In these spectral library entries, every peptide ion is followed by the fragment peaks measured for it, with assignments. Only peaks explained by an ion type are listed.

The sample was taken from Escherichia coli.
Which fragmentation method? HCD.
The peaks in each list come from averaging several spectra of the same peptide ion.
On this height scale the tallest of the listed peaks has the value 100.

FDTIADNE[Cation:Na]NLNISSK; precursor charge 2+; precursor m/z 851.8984
120.081   97.3 <imm(F)>
129.103   38.3 <y1-H2O+>
130.086   23.2 <y1-NH3+>
147.113   36.5 <y1+>
216.135   12.8 <y2-H2O+>
234.146   37.9 <y2+>
235.106   30.8 <a2+>
263.103   100.0 <b2+>
321.178   37.0 <y3+>
346.140   39.8 <b3-H2O+>
364.151   51.9 <b3+>
434.264   8.4 <y4+>
842.894   16.4 <precursor-H2O++>
926.459   8.0 <y8+>
1040.497   35.2 <y9+>
1042.426   10.2 <b9+>
1127.517   12.0 <a10+>
1138.513   12.0 <y10-NH3+>
1155.516   33.9 <b10+>
1208.564   13.5 <y11-H2O+>
1209.545   9.9 <y11-NH3+>
1226.562   68.6 <y11+>
1269.543   29.2 <b11+>
1270.564   9.2 <b11+ 13C>
1339.632   18.2 <y12+>
1440.719   13.9 <y13+>
Probability: 99%

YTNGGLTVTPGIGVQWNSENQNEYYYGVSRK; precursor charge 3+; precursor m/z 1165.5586
247.109   4.9 <b2-H2O+>
265.120   8.7 <b2+>
342.180   5.6 <int. NGGL>
361.153   5.0 <b3-H2O+>
390.249   10.8 <y3+>
424.259   4.0 <int. PGIGV>
546.340   16.8 <y5+>
552.318   5.6 <int. PGIGVQ>
578.297   8.4 <a6+>
588.282   8.1 <b6-H2O+>
589.268   10.9 <b6-NH3+>
606.291   5.1 <b6+>
689.329   7.5 <b7-H2O+>
690.319   7.1 <b7-NH3+>
709.405   14.9 <y6+>
788.398   7.8 <b8-H2O+>
789.388   7.7 <b8-NH3+>
872.460   16.3 <y7+>
889.444   6.7 <b9-H2O+>
890.438   6.8 <b9-NH3+>
907.453   4.4 <b9+>
1018.964   5.1 <y16++>
1035.533   13.0 <y8+>
1074.486   4.6 <y17-NH3++>
1082.995   5.6 <y17++>
1161.049   14.1 <y19++>
1246.095   8.9 <y21++>
1278.616   9.7 <y10+>
1285.618   5.8 <y22-H2O++>
1286.111   20.3 <y22-NH3++>
1294.619   100.0 <y22++>
1336.141   5.1 <y23-H2O++>
1336.638   13.5 <y23-NH3++>
1345.146   49.6 <y23++>
1394.690   14.9 <y24++>
1406.678   4.9 <y11+>
1436.699   6.4 <y25-NH3++>
1445.208   24.4 <y25++>
1520.725   9.4 <y12+>
1649.762   4.7 <y13+>
1736.799   9.6 <y14+>
1850.849   10.4 <y15+>
2036.925   10.1 <y16+>
2164.981   6.9 <y17+>
Probability: 99%